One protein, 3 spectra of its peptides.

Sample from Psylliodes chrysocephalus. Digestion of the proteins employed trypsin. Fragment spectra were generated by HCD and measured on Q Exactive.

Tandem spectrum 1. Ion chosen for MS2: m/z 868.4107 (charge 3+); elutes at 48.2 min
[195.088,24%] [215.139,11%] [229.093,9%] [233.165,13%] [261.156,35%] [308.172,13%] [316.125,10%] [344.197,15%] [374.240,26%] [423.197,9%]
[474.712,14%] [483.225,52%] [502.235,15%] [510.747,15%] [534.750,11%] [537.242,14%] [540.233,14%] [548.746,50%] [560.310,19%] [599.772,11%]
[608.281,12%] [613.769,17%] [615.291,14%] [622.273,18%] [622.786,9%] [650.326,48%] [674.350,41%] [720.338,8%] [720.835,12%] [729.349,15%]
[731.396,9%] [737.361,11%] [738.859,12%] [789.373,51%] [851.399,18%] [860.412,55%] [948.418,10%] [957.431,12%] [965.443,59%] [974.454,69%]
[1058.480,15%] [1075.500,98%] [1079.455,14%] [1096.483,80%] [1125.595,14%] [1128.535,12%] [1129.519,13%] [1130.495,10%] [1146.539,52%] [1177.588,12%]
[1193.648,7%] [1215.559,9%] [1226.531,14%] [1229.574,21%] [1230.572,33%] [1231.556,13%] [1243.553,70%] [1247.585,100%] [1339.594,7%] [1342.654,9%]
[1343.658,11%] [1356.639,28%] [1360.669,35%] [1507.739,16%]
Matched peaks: 261.156 -> y2 +NK, 374.240 -> y3 +L, 674.350 -> y6 +NGE, 789.373 -> y7 +D, 860.412 -> y8 +A, 974.454 -> y9 +N, 1075.500 -> y10 +T, 1146.539 -> y11 +A, 1247.585 -> y12 +T, 1360.669 -> y13 +I, 1507.739 -> y14 +F, 195.088 -> b2 +GH, 308.172 -> b3 +L, 423.197 -> b4 +D, 537.242 -> b5 +N, 650.326 -> b6 +I, 737.361 -> b7 +S, 851.399 -> b8 +N, 965.443 -> b9 +N, 483.225 -> b9++, 1096.483 -> b10 +M, 548.746 -> b10++, 1243.553 -> b11 +F, 1356.639 -> b12 +I, 729.349 -> b13++ +T, 957.431 -> y9-NH3, 1058.480 -> y10-NH3, 1128.535 -> y11-H2O, 1129.519 -> y11-NH3, 1229.574 -> y12-H2O, 615.291 -> y12-H2O++, 1342.654 -> y13-H2O, 720.338 -> b7-NH3, 948.418 -> b9-NH3, 474.712 -> b9-NH3++, 1079.455 -> b10-NH3, 540.233 -> b10-NH3++, 1226.531 -> b11-NH3, 613.769 -> b11-NH3++, 720.835 -> b13-NH3++, 1215.559 -> a11, 215.139 -> int IT, 229.093 -> int NN, 316.125 -> int SNN, 1343.658 -> y13-H2O 13C
Peptide call: GHLDNISNNMFITATNADNGELNK (very high)

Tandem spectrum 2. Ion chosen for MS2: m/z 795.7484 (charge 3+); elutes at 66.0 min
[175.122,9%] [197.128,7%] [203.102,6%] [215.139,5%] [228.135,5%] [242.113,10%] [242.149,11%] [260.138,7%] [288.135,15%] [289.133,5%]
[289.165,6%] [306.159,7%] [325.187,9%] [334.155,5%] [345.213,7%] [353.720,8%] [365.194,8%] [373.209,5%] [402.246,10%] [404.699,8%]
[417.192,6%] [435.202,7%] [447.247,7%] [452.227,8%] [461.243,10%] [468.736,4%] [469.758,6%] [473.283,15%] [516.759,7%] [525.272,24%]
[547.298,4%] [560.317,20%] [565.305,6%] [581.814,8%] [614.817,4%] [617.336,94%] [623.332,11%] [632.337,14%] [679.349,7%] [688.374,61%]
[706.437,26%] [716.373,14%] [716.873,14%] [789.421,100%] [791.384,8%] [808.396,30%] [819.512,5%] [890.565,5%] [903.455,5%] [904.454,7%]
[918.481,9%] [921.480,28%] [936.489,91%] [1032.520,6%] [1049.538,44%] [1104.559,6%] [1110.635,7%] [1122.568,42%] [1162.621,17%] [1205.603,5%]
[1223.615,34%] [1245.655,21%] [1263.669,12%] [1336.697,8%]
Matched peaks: 175.122 -> y1 +R, 289.165 -> y2 +N, 402.246 -> y3 +L, 473.283 -> y4 +A, 560.317 -> y5 +S, 617.336 -> y6 +G, 688.374 -> y7 +A, 789.421 -> y8 +T, 936.489 -> y9 +F, 1122.568 -> y10 +W, 1223.615 -> y11 +T, 1336.697 -> y12 +I, 228.135 -> b2 +LN, 365.194 -> b3 +H, 452.227 -> b4 +S, 565.305 -> b5 +L, 679.349 -> b6 +N, 808.396 -> b7 +E, 404.699 -> b7++, 921.480 -> b8 +L, 461.243 -> b8++, 1049.538 -> b9 +Q, 525.272 -> b9++, 1162.621 -> b10 +I, 581.814 -> b10++, 1263.669 -> b11 +T, 632.337 -> b11++, 918.481 -> y9-H2O, 1104.559 -> y10-H2O, 1205.603 -> y11-H2O, 435.202 -> b4-NH3, 547.298 -> b5-H2O, 904.454 -> b8-NH3, 1032.520 -> b9-NH3, 516.759 -> b9-NH3++, 1245.655 -> b11-H2O, 623.332 -> b11-H2O++, 716.373 -> b12-H2O++, 197.128 -> int IT-H2O, 215.139 -> int IT, 242.149 -> int LQ, 260.138 -> int TW-CO, 288.135 -> int TW, 306.159 -> int WF-CO, 334.155 -> int WF, 716.873 -> b12-H2O++ 13C
Peptide call: LNHSLNELQITWFTAGSALNR (very high)

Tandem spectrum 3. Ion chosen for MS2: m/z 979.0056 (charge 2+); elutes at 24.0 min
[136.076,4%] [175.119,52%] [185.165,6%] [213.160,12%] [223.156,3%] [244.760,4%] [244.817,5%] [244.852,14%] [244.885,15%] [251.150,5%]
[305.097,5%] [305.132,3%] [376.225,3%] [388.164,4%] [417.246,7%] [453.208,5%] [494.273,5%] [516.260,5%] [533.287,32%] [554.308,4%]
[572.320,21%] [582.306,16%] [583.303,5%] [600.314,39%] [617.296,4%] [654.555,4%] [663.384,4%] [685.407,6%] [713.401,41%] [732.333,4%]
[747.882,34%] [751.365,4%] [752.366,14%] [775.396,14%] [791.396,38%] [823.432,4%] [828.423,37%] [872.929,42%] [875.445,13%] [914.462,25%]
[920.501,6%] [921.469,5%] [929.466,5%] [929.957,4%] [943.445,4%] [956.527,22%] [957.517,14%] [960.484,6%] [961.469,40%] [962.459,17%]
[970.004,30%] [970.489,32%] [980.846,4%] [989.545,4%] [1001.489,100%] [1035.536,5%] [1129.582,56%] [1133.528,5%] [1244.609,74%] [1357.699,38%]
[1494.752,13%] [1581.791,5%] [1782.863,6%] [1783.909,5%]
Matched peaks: 175.119 -> y1 +R, 417.246 -> y3 +IE, 775.396 -> y6 +TQE, 1001.489 -> y8 +PE, 1129.582 -> y9 +K, 1244.609 -> y10 +D, 1357.699 -> y11 +I, 1494.752 -> y12 +H, 747.882 -> y12++, 1581.791 -> y13 +S, 791.396 -> y13++, 872.929 -> y14++ +Y, 929.466 -> y15++ +L, 213.160 -> b2 +VL, 376.225 -> b3 +Y, 600.314 -> b5 +SH, 713.401 -> b6 +I, 828.423 -> b7 +D, 956.527 -> b8 +K, 582.306 -> b5-H2O, 583.303 -> b10-NH3++, 185.165 -> a2, 572.320 -> a5, 685.407 -> a6, 970.004 -> p-H2O++, 970.489 -> p-NH3++, 223.156 -> int HI-CO, 251.150 -> int HI, 388.164 -> int YSH, 453.208 -> int SHID, 494.273 -> int HIDK, 136.076 -> immonium Y
Peptide call: VLYSHIDKPETQEIER (very high)

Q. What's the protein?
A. Aconitate hydratase, mitochondrial (PSYICH_LOCUS15597, A0A9P0GMS2).

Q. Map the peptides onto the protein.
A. VLYSHIDKPETQEIER (75-90), GHLDNISNNMFITATNADNGELNK (614-637), LNHSLNELQITWFTAGSALNR (760-780).

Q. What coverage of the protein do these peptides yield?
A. The protein has 786 residues and they cover 61 of them (8%).